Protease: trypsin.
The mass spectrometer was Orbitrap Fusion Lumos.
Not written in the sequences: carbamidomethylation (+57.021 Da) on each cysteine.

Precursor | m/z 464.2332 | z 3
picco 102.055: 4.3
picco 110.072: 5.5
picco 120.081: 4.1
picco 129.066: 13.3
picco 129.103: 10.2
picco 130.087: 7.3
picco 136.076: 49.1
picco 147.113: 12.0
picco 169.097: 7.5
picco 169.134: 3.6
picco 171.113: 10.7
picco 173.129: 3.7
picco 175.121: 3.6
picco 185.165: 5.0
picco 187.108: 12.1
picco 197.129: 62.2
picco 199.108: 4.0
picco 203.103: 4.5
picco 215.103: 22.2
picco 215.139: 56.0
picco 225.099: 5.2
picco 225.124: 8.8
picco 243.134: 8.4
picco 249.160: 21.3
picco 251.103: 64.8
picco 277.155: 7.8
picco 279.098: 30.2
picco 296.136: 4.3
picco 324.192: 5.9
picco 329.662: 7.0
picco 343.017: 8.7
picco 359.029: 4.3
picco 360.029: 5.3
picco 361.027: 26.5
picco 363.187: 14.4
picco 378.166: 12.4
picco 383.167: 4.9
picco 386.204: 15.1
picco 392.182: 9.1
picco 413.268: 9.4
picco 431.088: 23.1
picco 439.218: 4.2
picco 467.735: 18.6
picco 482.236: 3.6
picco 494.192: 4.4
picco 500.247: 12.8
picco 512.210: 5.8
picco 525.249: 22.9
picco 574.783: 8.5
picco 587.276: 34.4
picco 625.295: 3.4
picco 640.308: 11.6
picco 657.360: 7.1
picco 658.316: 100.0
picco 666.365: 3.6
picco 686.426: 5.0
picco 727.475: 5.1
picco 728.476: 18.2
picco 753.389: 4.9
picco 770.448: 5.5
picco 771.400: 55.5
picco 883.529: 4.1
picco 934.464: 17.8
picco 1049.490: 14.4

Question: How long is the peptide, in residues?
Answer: Length: 12 residues.

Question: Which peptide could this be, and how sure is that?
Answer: EIVDYLASHSEK
Confidence in the match: 0.99

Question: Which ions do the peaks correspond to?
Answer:
- 147.113: y1
- 363.187: y3
- 500.247: y4
- 587.276: y5
- 658.316: y6
- 329.662: y6++
- 771.400: y7
- 386.204: y7++
- 934.464: y8
- 467.735: y8++
- 1049.490: y9
- 525.249: y9++
- 574.783: y10++
- 243.134: b2
- 129.103: y1-H2O
- 130.087: y1-NH3
- 482.236: y4-H2O
- 640.308: y6-H2O
- 753.389: y7-H2O
- 225.124: b2-H2O
- 324.192: b3-H2O
- 439.218: b4-H2O
- 102.055: a1
- 215.139: a2
- 187.108: internal VD-CO
- 215.103: internal VD
- 225.099: internal SH
- 249.160: internal YL-CO
- 251.103: internal DY-CO
- 277.155: internal YL
- 279.098: internal DY
- 296.136: internal ASH
- 378.166: internal VDY
- 383.167: internal ASHS
- 392.182: internal DYL
- 110.072: H immonium
- 136.076: Y immonium

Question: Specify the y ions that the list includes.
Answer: y1, y3, y4, y5, y6, y7, y8, y9 and y10.

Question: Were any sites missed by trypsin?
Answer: Missed sites: 0.

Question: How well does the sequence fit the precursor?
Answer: Using the theoretical m/z of 464.2331, one obtains an error of +0.1 ppm.